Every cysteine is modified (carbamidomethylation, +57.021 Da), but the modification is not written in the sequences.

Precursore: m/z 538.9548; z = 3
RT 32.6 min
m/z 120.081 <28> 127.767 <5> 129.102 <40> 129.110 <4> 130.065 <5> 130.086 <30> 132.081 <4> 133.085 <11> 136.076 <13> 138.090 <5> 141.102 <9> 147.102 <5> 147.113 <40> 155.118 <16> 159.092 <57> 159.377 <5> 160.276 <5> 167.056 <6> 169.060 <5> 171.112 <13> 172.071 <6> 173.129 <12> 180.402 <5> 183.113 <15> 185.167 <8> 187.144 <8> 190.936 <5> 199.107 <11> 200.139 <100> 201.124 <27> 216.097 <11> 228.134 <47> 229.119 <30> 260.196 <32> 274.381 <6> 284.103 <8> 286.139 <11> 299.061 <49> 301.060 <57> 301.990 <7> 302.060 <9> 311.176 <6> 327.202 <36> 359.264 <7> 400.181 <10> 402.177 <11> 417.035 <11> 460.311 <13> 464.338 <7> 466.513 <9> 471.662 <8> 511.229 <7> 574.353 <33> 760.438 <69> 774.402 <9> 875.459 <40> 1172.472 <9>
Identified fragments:
147.113 y1 +K
260.196 y2 +L
359.264 y3 +V
460.311 y4 +T
574.353 y5 +N
760.438 y6 +W
875.459 y7 +D
228.134 b2 +NL
327.202 b3 +V
129.102 y1-H2O
130.086 y1-NH3
200.139 a2
172.071 int GN
173.129 int TV-CO
183.113 int TV-H2O
201.124 int TV
216.097 int NT
229.119 int VE
286.139 int VEG
400.181 int VEGN
402.177 int WNT
159.092 immonium W
Peptide: NLVEGNLDWNTVLK - near certain
Theoretical neutral mass: 1613.8413 Da | Intensity explained: 64% | Precursor neutral mass: 1613.843 Da | Order not shown by the fragments: N1-L2, E4-L7

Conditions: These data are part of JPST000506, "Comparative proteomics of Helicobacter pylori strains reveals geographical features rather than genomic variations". Digestion protease: trypsin.